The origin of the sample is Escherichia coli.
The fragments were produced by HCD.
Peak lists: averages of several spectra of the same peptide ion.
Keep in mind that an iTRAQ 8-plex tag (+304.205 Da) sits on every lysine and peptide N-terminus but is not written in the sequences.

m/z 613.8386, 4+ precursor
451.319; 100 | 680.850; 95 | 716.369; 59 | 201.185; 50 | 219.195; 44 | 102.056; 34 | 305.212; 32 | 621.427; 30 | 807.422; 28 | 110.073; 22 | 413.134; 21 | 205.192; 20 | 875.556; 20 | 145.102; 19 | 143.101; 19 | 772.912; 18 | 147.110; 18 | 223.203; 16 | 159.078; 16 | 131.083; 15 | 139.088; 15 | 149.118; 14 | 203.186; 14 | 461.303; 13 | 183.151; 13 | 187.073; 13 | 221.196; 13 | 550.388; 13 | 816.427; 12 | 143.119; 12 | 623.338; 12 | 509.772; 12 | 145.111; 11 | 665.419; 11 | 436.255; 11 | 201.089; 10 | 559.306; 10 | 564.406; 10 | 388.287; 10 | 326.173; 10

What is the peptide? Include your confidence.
{"MAERPEVQDALSAEGLK": 0.99}

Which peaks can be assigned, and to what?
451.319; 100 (y1+) | 680.850; 95 (b9++) | 716.369; 59 (b10++) | 201.185; 50 (n/a) | 219.195; 44 (n/a) | 102.056; 34 (imm E) | 305.212; 32 (intact tag) | 621.427; 30 (y3+) | 807.422; 28 (b12-H2O++) | 110.073; 22 (n/a) | 413.134; 21 (n/a) | 205.192; 20 (n/a) | 875.556; 20 (n/a) | 145.102; 19 (n/a) | 143.101; 19 (n/a) | 772.912; 18 (b11++) | 147.110; 18 (n/a) | 223.203; 16 (n/a) | 159.078; 16 (SA internal) | 131.083; 15 (SA-CO internal) | 139.088; 15 (n/a) | 149.118; 14 (n/a) | 203.186; 14 (n/a) | 461.303; 13 (n/a) | 183.151; 13 (n/a) | 187.073; 13 (DA internal) | 221.196; 13 (n/a) | 550.388; 13 (n/a) | 816.427; 12 (b12++) | 143.119; 12 (n/a) | 623.338; 12 (b8++) | 509.772; 12 (b6++) | 145.111; 11 (n/a) | 665.419; 11 (n/a) | 436.255; 11 (b1+) | 201.089; 10 (AE internal) | 559.306; 10 (b7++) | 564.406; 10 (y2+) | 388.287; 10 (n/a) | 326.173; 10 (PEV internal)